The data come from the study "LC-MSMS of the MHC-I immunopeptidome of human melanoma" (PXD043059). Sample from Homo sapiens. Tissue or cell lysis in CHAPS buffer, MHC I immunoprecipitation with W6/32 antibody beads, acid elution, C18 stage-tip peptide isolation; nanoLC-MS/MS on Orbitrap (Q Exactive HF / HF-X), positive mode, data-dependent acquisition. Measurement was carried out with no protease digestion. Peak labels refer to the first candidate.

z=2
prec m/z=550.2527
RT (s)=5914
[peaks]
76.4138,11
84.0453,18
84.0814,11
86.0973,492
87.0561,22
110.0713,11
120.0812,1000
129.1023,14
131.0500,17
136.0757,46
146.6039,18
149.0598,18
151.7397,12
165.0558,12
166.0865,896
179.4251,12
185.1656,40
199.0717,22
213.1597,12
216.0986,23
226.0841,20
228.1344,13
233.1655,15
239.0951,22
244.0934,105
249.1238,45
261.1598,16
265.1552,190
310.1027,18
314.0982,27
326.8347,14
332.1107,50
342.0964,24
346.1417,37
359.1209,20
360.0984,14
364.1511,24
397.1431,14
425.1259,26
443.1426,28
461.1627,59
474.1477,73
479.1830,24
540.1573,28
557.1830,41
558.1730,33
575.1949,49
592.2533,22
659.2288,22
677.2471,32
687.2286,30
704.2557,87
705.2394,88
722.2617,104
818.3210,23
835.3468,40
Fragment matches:
imm. E-H2O 84.0453
imm. L/I 86.0973
a1 87.0561
imm. F 120.0812
y1 166.0865
internal-LV-CO 185.1656
internal-LV 213.1597
a2 216.0986
b2-H2O 226.0841
internal-FL-CO 233.1655
b2 244.0934
internal-TF 249.1238
internal-FL 261.1598
y2 265.1552
internal-DDT-H2O 314.0982
internal-DDT 332.1107
b3-NH3 342.0964
internal-DTF-H2O 346.1417
b3 359.1209
internal-DTF 364.1511
b4 474.1477
b5-H2O 557.1830
b5-NH3 558.1730
b5 575.1949
b6-H2O 704.2557
b6-NH3 705.2394
b6 722.2617
b7-NH3 818.3210
b7 835.3468
Top hit: NEDDTFLVF
ID confidence: 0.99
Theoretical neutral mass: 1098.4870 Da | Share of listed intensity explained: 86% | Bonds covered: 7 of 8 | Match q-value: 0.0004 | Protein match: Neurolysin, mitochondrial (NLN, Q9BYT8) | Protein positions: 207-215 | Protein's organism: Homo sapiens | Measured neutral mass: 1098.491 Da | Order not shown by the fragments: N1-E2